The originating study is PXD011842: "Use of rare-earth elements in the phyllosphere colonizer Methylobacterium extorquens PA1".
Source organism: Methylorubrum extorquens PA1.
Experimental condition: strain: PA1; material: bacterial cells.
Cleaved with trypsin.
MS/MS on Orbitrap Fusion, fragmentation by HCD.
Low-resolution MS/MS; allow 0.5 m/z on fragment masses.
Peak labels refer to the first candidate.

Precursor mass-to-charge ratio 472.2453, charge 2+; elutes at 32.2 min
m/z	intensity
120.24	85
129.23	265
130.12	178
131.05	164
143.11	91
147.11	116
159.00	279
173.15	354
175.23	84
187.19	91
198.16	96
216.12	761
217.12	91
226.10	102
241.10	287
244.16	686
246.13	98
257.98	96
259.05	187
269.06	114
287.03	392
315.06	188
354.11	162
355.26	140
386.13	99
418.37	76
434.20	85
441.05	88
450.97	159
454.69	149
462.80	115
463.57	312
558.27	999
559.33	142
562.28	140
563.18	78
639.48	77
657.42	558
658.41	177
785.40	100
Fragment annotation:
147.11 → y1
244.16 → y2
558.27 → y5
657.42 → y6
785.40 → y8
159.00 → b1
216.12 → b2
287.03 → b3
386.13 → b4
226.10 → y2-H2O
354.11 → y3-H2O
639.48 → y6-H2O
269.06 → b3-H2O
259.05 → a3
463.57 → parent-H2O^2
559.33 → y5 isotope
658.41 → y6 isotope
Best match: [Carbamyl]-DGAVSVQPK (85%)
Mods: carbamylation on the N-terminus
Theoretical neutral mass: 942.4771 Da
Mass error: -1.1 ppm
Explained intensity: 62%
Bonds covered: 6 of 8
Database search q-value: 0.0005
From protein: Large ribosomal subunit protein uL6 (rplF, A9W4S5)
Residues: 47-55
Neutral mass: 942.476 Da